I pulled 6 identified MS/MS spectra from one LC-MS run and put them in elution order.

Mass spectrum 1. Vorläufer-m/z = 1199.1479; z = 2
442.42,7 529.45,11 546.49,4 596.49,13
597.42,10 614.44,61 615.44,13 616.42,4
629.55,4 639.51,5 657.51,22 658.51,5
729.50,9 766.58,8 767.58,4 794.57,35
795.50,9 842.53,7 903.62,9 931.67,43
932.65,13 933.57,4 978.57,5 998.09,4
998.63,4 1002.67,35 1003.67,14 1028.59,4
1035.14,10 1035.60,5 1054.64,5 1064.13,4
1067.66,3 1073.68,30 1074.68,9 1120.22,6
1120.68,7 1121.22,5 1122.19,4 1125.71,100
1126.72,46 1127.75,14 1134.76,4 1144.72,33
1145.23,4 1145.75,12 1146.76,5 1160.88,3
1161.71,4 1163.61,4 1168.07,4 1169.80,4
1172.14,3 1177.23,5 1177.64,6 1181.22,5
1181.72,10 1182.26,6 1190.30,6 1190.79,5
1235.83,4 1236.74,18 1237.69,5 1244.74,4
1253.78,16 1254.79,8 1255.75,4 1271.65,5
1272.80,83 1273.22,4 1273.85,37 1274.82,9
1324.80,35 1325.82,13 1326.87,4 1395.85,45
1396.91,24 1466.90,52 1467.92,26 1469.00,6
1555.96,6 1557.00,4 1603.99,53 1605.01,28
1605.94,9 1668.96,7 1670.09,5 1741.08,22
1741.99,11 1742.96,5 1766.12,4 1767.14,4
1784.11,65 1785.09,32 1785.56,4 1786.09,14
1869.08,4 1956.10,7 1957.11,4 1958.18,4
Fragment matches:
m/z 614.44: y5
m/z 729.50: y6 +N[Deamidated]
m/z 842.53: y7 +I
m/z 1028.59: y8 +W
m/z 1125.71: y9 +P
m/z 1253.78: y10 +Q
m/z 1324.80: y11 +A
m/z 1395.85: y12 +A
m/z 1466.90: y13 +A
m/z 1603.99: y14 +H
m/z 1741.08: y15 +H
m/z 1869.08: y16 +Q
m/z 1956.10: y17 +S
m/z 978.57: y17 2+
m/z 1035.14: y18 2+ +L
m/z 442.42: b2 +[TMT6plex]-VL
m/z 529.45: b3 +S
m/z 657.51: b4 +Q
m/z 794.57: b5 +H
m/z 931.67: b6 +H
m/z 1002.67: b7 +A
m/z 1073.68: b8 +A
m/z 1144.72: b9 +A
m/z 1272.80: b10 +Q
m/z 1555.96: b12 +PW
m/z 1668.96: b13 +I
m/z 1784.11: b14 +N[Deamidated]
m/z 596.49: y5-H2O
m/z 1235.83: y10-H2O
m/z 1236.74: y10-NH3
m/z 639.51: b4-H2O
m/z 1766.12: b14-H2O
m/z 629.55: a4
m/z 766.58: a5
m/z 903.62: a6
m/z 1190.30: p-H2O 2+
m/z 615.44: y5 13C
m/z 658.51: b4 13C
m/z 795.50: b5 13C
m/z 932.65: b6 13C
m/z 1003.67: b7 13C
m/z 1074.68: b8 13C
m/z 1126.72: y9 13C
m/z 1237.69: y10-NH3 13C
m/z 1325.82: y11 13C
m/z 1396.91: y12 13C
m/z 1467.92: y13 13C
m/z 1557.00: b12 13C
m/z 1605.01: y14 13C
m/z 1670.09: b13 13C
m/z 1741.99: y15 13C
m/z 1785.09: b14 13C
m/z 1957.11: y17 13C
Peptide matches:
- [TMT6plex]-VLSQHHAAAQPWIN[Deamidated]QTIPR, probability 0.98
Mods: a TMT 6/10/11-plex tag on the N-terminus and deamidation on N14
Precursor mass error: -4.3 ppm
Matched intensity: 80%
Source protein: Major facilitator superfamily domain-containing protein 4A (Mfsd4a, Q6PDC8)

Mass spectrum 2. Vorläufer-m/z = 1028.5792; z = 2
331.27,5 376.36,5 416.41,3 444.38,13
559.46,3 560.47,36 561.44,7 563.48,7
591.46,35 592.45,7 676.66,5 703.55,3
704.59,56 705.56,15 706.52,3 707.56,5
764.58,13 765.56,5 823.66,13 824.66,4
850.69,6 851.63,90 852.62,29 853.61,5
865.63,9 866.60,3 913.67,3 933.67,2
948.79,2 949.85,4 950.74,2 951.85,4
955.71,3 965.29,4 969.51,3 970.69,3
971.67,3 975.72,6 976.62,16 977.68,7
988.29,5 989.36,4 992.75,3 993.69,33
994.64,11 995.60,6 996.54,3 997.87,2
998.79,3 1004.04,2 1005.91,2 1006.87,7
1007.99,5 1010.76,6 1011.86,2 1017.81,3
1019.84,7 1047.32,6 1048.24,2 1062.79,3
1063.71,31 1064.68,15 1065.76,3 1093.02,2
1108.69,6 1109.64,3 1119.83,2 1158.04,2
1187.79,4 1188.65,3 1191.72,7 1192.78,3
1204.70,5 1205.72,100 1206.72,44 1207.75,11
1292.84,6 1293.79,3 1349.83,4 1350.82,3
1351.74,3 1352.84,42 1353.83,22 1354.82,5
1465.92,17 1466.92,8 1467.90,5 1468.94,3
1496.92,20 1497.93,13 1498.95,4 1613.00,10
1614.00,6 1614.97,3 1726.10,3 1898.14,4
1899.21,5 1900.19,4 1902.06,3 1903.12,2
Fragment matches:
m/z 376.36: y1 +K[TMT6plex]
m/z 560.47: y3 +PS
m/z 707.56: y4 +F
m/z 764.58: y5 +G
m/z 865.63: y6 +T
m/z 993.69: y7 +Q
m/z 1108.69: y8 +N[Deamidated]
m/z 1205.72: y9 +P
m/z 1352.84: y10 +F
m/z 1465.92: y11 +L
m/z 1613.00: y12 +F
m/z 1726.10: y13 +L
m/z 331.27: b1 +[TMT6plex]-T
m/z 444.38: b2 +L
m/z 591.46: b3 +F
m/z 704.59: b4 +L
m/z 851.63: b5 +F
m/z 948.79: b6 +P
m/z 1063.71: b7 +N[Deamidated]
m/z 1191.72: b8 +Q
m/z 1292.84: b9 +T
m/z 1349.83: b10 +G
m/z 1496.92: b11 +F
m/z 975.72: y7-H2O
m/z 976.62: y7-NH3
m/z 1187.79: y9-H2O
m/z 416.41: a2
m/z 563.48: a3
m/z 676.66: a4
m/z 823.66: a5
m/z 1019.84: p-H2O 2+
m/z 561.44: y3 13C
m/z 592.45: b3 13C
m/z 705.56: b4 13C
m/z 765.56: y5 13C
m/z 852.62: b5 13C
m/z 866.60: y6 13C
m/z 977.68: y7-NH3 13C
m/z 994.64: y7 13C
m/z 1064.68: b7 13C
m/z 1109.64: y8 13C
m/z 1192.78: b8 13C
m/z 1206.72: y9 13C
m/z 1293.79: b9 13C
m/z 1350.82: b10 13C
m/z 1353.83: y10 13C
m/z 1466.92: y11 13C
m/z 1497.93: b11 13C
m/z 1614.00: y12 13C
Peptide matches:
- [TMT6plex]-TLFLFPN[Deamidated]QTGFPSK[TMT6plex], probability 0.98
Mods: a TMT 6/10/11-plex tag on the N-terminus, deamidation on N7 and a TMT 6/10/11-plex tag on K14
Precursor mass error: -0.4 ppm
Matched intensity: 81%
Source protein: Brevican core protein (Bcan, Q61361)

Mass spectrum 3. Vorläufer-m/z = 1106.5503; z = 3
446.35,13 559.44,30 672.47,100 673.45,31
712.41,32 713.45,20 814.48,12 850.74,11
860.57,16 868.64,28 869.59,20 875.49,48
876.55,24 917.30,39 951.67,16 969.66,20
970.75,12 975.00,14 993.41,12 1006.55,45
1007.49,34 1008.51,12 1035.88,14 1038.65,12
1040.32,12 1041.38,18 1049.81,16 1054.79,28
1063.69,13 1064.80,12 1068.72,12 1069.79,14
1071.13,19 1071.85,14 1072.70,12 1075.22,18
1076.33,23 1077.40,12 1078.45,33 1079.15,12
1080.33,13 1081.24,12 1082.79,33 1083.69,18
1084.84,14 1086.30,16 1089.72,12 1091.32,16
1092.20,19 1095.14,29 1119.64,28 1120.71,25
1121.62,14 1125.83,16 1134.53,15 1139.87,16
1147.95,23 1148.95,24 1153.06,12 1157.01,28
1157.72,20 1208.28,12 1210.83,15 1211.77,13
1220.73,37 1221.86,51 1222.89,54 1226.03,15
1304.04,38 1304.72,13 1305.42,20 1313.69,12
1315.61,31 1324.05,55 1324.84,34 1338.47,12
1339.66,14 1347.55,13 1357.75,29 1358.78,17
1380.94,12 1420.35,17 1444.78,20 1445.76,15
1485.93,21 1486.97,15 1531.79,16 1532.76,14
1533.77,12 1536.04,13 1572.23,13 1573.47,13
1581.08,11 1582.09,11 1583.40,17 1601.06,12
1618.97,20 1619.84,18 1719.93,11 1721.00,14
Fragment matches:
m/z 712.41: y5
m/z 875.49: y6 +Y
m/z 1006.55: y7 +M
m/z 1119.64: y8 +L
m/z 1220.73: y9 +T
m/z 1357.75: y10 +H
m/z 1444.78: y11 +S
m/z 1531.79: y12 +S
m/z 1618.97: y13 +S
m/z 1719.93: y14 +T
m/z 860.57: y14 2+
m/z 917.30: y15 2+ +L
m/z 1324.05: y22 2+
m/z 446.35: b2 +[TMT6plex]-ES
m/z 559.44: b3 +L
m/z 672.47: b4 +L
m/z 868.64: b6 +PV
m/z 969.66: b7 +T
m/z 1082.79: b8 +L
m/z 1210.83: b9 +Q
m/z 1485.93: b11 +C[Carbamidomethyl]N[Deamidated]
m/z 1049.81: b17 2+
m/z 1304.04: b21 2+
m/z 1347.55: b22 2+ +S
m/z 951.67: b7-H2O
m/z 1091.32: b18-H2O 2+
m/z 850.74: b13 2+ or y21 3+
m/z 1054.79: y17 2+ or a8
m/z 673.45: b4 13C
m/z 713.45: y5 13C
m/z 869.59: b6 13C
m/z 876.55: y6 13C
m/z 970.75: b7 13C
m/z 1007.49: y7 13C
m/z 1083.69: b8 13C
m/z 1120.71: y8 13C
m/z 1211.77: b9 13C
m/z 1358.78: y10 13C
m/z 1445.76: y11 13C
m/z 1486.97: b11 13C
m/z 1532.76: y12 13C
m/z 1619.84: y13 13C
m/z 1721.00: y14 13C
Peptide matches:
- [TMT6plex]-ESLLPVTLQC[Carbamidomethyl]N[Deamidated]LTSSSHTLMYSYWTR, probability 0.85
- [TMT6plex]-ESLLPVTLQ[Deamidated]C[Carbamidomethyl]NLTSSSHTLMYSYWTR, probability 0.10
The fragments leave the site open.
Mods: a TMT 6/10/11-plex tag on the N-terminus, carbamidomethylation on C10 and deamidation on N11
Precursor mass error: -0.6 ppm
Matched intensity: 53%
Source protein: Neuroplastin (Nptn, P97300)

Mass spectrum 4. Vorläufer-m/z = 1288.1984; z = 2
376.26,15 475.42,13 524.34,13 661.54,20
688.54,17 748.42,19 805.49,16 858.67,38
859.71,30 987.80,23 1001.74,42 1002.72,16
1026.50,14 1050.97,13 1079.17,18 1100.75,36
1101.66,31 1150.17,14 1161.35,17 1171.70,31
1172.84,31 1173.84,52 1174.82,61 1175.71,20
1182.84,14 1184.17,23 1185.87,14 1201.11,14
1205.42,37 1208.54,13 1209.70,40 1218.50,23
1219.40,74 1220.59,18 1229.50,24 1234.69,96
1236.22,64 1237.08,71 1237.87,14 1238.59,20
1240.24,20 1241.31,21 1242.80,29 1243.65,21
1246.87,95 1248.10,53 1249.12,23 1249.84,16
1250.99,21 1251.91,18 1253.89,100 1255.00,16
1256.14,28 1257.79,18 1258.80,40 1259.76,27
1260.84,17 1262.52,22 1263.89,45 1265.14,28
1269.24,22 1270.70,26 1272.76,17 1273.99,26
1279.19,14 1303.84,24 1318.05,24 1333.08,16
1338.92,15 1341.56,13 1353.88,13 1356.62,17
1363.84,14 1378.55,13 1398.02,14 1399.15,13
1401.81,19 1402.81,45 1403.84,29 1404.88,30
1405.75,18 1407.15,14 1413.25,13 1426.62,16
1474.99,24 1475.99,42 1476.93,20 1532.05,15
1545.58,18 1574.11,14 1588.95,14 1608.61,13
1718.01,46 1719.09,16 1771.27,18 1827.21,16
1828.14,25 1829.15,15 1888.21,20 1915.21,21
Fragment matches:
m/z 376.26: y1 +K[TMT6plex]
m/z 475.42: y2 +V
m/z 688.54: y4 +NV
m/z 858.67: y6 +GL
m/z 987.80: y7 +E
m/z 1173.84: y8 +W
m/z 1272.76: y9 +V
m/z 1474.99: y11 +AM
m/z 1574.11: y12 +V
m/z 1827.21: y15 +GPV
m/z 524.34: b2 +[TMT6plex]-YM
m/z 661.54: b3 +H
m/z 748.42: b4 +S
m/z 805.49: b5 +G
m/z 1001.74: b7 +PV
m/z 1100.75: b8 +V
m/z 1171.70: b9 +A
m/z 1401.81: b11 +MV
m/z 1002.72: b7 13C
m/z 1101.66: b8 13C
Peptide matches:
- [TMT6plex]-YMHSGPVVAMVWEGLNVVK[TMT6plex] at M+1, probability 0.99
Mods: a TMT 6/10/11-plex tag on the N-terminus and a TMT 6/10/11-plex tag on K19
Matched intensity: 18%

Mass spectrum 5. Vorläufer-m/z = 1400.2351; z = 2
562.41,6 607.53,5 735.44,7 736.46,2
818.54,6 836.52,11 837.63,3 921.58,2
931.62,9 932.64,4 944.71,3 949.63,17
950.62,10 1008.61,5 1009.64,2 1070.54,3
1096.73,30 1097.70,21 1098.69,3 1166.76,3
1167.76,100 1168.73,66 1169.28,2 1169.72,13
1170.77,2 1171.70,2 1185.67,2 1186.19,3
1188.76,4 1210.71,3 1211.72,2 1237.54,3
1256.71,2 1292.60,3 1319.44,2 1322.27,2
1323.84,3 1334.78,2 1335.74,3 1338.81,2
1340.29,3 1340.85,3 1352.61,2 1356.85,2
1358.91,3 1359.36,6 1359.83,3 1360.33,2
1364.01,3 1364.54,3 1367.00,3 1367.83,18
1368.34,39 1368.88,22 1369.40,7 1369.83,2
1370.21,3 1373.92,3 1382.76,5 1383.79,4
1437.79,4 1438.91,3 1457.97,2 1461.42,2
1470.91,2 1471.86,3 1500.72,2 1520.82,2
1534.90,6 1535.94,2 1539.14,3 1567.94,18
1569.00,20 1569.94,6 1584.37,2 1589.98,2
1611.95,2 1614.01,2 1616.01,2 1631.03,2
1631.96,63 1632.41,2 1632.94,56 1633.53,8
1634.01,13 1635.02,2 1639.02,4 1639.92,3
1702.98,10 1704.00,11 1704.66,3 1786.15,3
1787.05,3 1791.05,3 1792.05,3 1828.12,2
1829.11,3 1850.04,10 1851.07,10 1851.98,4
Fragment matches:
m/z 562.41: y2 +WK[TMT6plex]
m/z 1008.61: y6
m/z 1210.71: y8 +SD
m/z 1323.84: y9 +I
m/z 1437.79: y10 +N
m/z 1534.90: y11 +P
m/z 1631.96: y12 +P
m/z 1702.98: y13 +A
m/z 1850.04: y14 +F
m/z 607.53: b3 +[TMT6plex]-FMV
m/z 735.44: b4 +Q
m/z 836.52: b5 +T
m/z 949.63: b6 +I
m/z 1096.73: b7 +F
m/z 1167.76: b8 +A
m/z 1791.05: b14
m/z 1614.01: y12-H2O
m/z 818.54: b5-H2O
m/z 931.62: b6-H2O
m/z 1457.97: b11-H2O
m/z 921.58: a6
m/z 736.46: b4 13C
m/z 837.63: b5 13C
m/z 950.62: b6 13C
m/z 1009.64: y6 13C
m/z 1097.70: b7 13C
m/z 1168.73: b8 13C
m/z 1438.91: y10 13C
m/z 1535.94: y11 13C
m/z 1704.00: y13 13C
m/z 1792.05: b14 13C
m/z 1851.07: y14 13C
Peptide matches:
- [TMT6plex]-FMVQTIFAPPNISDM[Oxidation]EAVWK[TMT6plex] at M+1, probability 0.98
Mods: a TMT 6/10/11-plex tag on the N-terminus, oxidation on M15 and a TMT 6/10/11-plex tag on K20
Matched intensity: 53%
Source protein: Vesicle-associated membrane protein-associated protein A (Vapa, Q9WV55)

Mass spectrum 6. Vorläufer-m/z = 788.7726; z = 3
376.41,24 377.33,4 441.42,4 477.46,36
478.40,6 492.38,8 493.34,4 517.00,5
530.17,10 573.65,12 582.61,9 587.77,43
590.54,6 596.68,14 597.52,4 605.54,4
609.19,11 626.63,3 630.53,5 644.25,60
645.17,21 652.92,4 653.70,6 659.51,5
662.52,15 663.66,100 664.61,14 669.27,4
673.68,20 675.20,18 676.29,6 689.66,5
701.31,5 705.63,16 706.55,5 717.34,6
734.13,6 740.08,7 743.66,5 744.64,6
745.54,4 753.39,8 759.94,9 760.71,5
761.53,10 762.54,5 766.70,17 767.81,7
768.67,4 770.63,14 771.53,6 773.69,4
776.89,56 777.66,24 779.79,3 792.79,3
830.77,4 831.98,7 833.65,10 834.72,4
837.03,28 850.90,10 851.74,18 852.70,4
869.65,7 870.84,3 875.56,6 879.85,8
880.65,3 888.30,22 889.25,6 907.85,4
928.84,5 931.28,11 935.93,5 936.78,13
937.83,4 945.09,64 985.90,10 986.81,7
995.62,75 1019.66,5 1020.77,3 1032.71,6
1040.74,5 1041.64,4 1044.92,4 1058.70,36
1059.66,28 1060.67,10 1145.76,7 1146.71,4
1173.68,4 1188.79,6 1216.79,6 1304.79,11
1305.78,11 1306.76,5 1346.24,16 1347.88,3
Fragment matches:
m/z 376.41: y1 +K[TMT6plex]
m/z 477.46: y2 +T
m/z 590.54: y3 +I
m/z 705.63: y4 +N[Deamidated]
m/z 833.65: y5 +Q
m/z 1019.66: y6 +W
m/z 659.51: b4
m/z 869.65: b6 +PL
m/z 1032.71: b7 +Y
m/z 1145.76: b8 +L
m/z 573.65: b8 2+
m/z 1216.79: b9 +A
m/z 609.19: b9 2+
m/z 673.68: b10 2+ +E
m/z 766.70: b11 2+ +W
m/z 888.30: b13 2+ +QN[Deamidated]
m/z 851.74: b6-H2O
m/z 377.33: y1 13C
m/z 478.40: y2 13C
m/z 706.55: y4 13C
m/z 834.72: y5 13C
m/z 852.70: b6-H2O 13C
m/z 870.84: b6 13C
m/z 1020.77: y6 13C
m/z 1146.71: b8 13C
Peptide matches:
- [TMT6plex]-LMNAPLYLAEWQN[Deamidated]ITK[TMT6plex], probability 0.85
- none of these, probability 0.15
Mods: a TMT 6/10/11-plex tag on the N-terminus, deamidation on N13 and a TMT 6/10/11-plex tag on K16
Precursor mass error: -0.2 ppm
Matched intensity: 21%
Source protein: Amino acid transporter heavy chain SLC3A2 (Slc3a2, P10852)

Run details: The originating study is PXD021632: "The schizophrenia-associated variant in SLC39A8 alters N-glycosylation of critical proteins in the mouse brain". The biological source of the sample is Mus musculus. The study asks whether the schizophrenia-associated A391T variant of the manganese transporter SLC39A8 changes protein N-glycosylation in the brain, using homozygous knock-in mice compared with wild type. Cortex N-glycopeptides from several mice were enriched, TMT-labelled, pooled and fractionated by high-pH reversed phase. These runs are fractions of one multiplexed pool. Cortex lysed in SDS, S-trap tryptic digestion, N-glycopeptide enrichment by HILIC and multi-lectin (ConA, WGA, RCA120), PNGase F deglycosylation, TMT 10-plex labelling, high-pH fractionation into 15 fractions, Orbitrap Fusion Lumos LC-MS/MS. Conditions of this sample: material: cerebral cortex; time: adult; extract: N-glycopeptides (HILIC and multi-lectin enrichment, PNGase F deglycosylated); fraction: 15. Proteins were cut into peptides with trypsin. Recorded with CID fragmentation (instrument: Orbitrap Fusion Lumos). Fragments were measured at unit resolution, so match them within 0.5 m/z.